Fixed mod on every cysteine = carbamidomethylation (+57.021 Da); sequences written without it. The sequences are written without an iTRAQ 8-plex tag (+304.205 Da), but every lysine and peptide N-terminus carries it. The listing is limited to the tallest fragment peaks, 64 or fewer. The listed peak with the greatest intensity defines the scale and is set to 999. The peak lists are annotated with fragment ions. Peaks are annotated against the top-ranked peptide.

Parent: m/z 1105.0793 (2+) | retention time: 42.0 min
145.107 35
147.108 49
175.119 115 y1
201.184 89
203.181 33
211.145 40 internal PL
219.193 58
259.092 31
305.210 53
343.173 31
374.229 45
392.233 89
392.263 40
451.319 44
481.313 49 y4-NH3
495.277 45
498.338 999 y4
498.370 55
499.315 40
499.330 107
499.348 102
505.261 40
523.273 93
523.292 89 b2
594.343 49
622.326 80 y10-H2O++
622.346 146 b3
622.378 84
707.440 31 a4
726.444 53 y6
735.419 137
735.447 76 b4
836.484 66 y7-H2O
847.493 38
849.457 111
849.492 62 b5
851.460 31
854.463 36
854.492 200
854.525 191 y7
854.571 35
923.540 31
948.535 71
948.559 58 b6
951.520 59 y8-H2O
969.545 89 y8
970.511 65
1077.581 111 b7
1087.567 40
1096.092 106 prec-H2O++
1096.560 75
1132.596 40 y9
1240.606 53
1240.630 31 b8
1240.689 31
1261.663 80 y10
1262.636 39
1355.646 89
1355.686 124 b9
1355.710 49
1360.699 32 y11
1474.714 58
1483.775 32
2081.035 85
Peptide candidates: {"SMVINVEYN[+0.9840]QLDPLLR": "firm, 99%"}
Elemental formula: C91[13C]7H161N24[15N]O30S
Monoisotopic mass: 2208.1767 Da
Mass error: -14.8 ppm
Backbone bonds with an ion: 11 of 15
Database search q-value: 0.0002
Residues whose order the peaks leave open: S1-M2, L11-D12, P13-L15

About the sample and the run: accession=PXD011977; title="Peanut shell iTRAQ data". The sample comes from Arachis hypogaea. Sample details: run type: fraction series; material: shell; extract: high-pH reversed-phase peptide fraction; itraq channels: mixed treatment conditions. Enzymatic digestion was performed using trypsin. Spectra from TripleTOF 5600.